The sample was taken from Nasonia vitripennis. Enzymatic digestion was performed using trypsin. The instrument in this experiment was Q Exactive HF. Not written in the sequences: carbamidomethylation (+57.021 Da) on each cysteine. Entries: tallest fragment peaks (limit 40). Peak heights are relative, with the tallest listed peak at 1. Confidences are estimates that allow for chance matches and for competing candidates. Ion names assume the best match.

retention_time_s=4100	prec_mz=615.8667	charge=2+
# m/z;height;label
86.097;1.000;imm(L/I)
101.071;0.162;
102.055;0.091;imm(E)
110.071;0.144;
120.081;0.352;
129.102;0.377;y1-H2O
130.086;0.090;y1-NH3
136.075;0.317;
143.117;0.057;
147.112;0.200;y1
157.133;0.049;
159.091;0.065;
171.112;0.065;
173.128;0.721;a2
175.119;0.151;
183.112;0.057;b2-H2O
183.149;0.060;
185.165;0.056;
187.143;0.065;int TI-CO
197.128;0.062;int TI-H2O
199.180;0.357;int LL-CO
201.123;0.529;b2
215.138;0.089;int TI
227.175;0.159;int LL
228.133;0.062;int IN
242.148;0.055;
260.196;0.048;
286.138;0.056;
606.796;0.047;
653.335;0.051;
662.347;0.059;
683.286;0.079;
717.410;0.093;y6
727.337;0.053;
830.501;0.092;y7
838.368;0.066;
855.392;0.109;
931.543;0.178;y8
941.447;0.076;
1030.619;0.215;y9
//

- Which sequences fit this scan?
  1. TVVTINTLLEK (prob. 0.98)

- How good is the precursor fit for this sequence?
  Expected m/z 615.8688; deviation -3.5 ppm.

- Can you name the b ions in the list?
  b2.

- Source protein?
  UBR-type domain-containing protein (A0A7M7QLY0), residues 3854 to 3864; it is shared, with other genes numbering 3.